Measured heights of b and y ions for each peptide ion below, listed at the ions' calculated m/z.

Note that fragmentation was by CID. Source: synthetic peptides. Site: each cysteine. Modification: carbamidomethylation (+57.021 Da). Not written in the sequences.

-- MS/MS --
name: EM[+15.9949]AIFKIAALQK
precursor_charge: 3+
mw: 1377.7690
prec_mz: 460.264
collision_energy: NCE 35
#m/z	INTENSITY	assignment
147.113	2	y1
194.631	1	y3++
230.150	4	y4++
265.668	15	y5++
275.171	7	y2
277.085	3	b2
322.211	11	y6++
348.122	1	b3
368.689	2	b6++
386.258	60	y7++
388.255	17	y3
425.231	4	b7++
459.792	3	y8++
460.749	1	b8++
461.206	1	b4
496.268	1	b9++
516.334	40	y9++
530.330	100	y5
551.853	37	y10++
552.810	42	b10++
608.275	3	b5
616.839	1	b11++
625.370	3	y11++
643.414	54	y6
736.370	2	b6
771.509	1	y7
849.454	1	b7
918.577	1	y8
920.491	1	b8
991.528	1	b9

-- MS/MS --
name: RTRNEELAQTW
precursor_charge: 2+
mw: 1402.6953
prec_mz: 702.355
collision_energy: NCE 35
#m/z	INTENSITY	assignment
205.097	5	y1
258.156	4	b2
306.145	26	y2
329.175	14	b5++
393.696	33	b6++
414.257	17	b3
434.203	4	y3
450.238	19	b7++
485.757	36	b8++
505.241	3	y4
528.300	38	b4
549.786	100	b9++
600.310	95	b10++
618.325	5	y5
624.304	2	y10++
657.343	20	b5
747.367	4	y6
786.385	15	b6
876.410	1	y7
899.469	4	b7
970.506	7	b8
990.453	1	y8
1098.565	5	b9
1146.554	6	y9
1199.613	1	b10
1247.601	10	y10

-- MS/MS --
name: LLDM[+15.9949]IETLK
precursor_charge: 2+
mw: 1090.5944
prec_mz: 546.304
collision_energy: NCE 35
#m/z	INTENSITY	assignment
227.175	15	b2
260.197	1	y2
302.189	1	y5++
342.202	6	b3
361.245	10	y3
375.707	2	y6++
433.220	9	y7++
489.762	14	y8++
490.287	12	y4
602.322	4	b5
603.371	7	y5
731.364	6	b6
750.407	18	y6
832.412	2	b7
865.434	100	y7
945.496	4	b8
978.518	6	y8

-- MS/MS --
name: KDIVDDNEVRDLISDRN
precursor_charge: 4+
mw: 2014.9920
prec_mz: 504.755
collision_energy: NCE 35
#m/z	INTENSITY	assignment
179.110	1	b3++
202.598	1	y3++
228.644	1	b4++
244.129	1	b2
246.114	6	y4++
286.158	1	b5++
289.162	1	y2
302.656	3	y5++
330.177	1	y8+++
343.671	1	b6++
357.213	1	b3
359.198	1	y6++
363.200	1	y9+++
400.693	1	b7++
404.189	5	y3
406.214	1	y10+++
416.712	1	y7++
433.877	2	b11+++
444.229	1	y11+++
456.282	6	b4
465.214	7	b8++
471.572	4	b12+++
482.571	1	y12+++
491.221	52	y4
514.748	1	b9++
544.296	10	y9++
571.309	2	b5
576.620	1	b15+++
591.631	1	y15+++
592.799	1	b10++
604.305	4	y5
608.818	4	y10++
628.653	1	b16+++
629.973	1	y16+++
650.312	11	b11++
665.839	1	y11++
686.336	1	b6
706.854	100	b12++
717.389	1	y6
723.353	1	y12++
763.396	15	b13++
780.866	1	y13++
800.378	1	b7
806.912	1	b14++
830.400	1	y14++
832.416	1	y7
864.426	1	b15++
929.421	1	b8
942.477	1	b16++
944.456	1	y16++
988.517	1	y8
1028.490	1	b9
1184.591	1	b10
1299.618	1	b11

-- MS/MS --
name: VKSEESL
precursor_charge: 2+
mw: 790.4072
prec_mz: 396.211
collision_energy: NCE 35
#m/z	INTENSITY	assignment
132.102	27	y1
219.134	37	y2
228.171	58	b2
287.148	1	b5++
315.203	3	b3
330.664	21	b6++
348.177	16	y3
444.245	16	b4
477.219	2	y4
564.251	100	y5
573.288	46	b5
660.320	84	b6
692.346	27	y6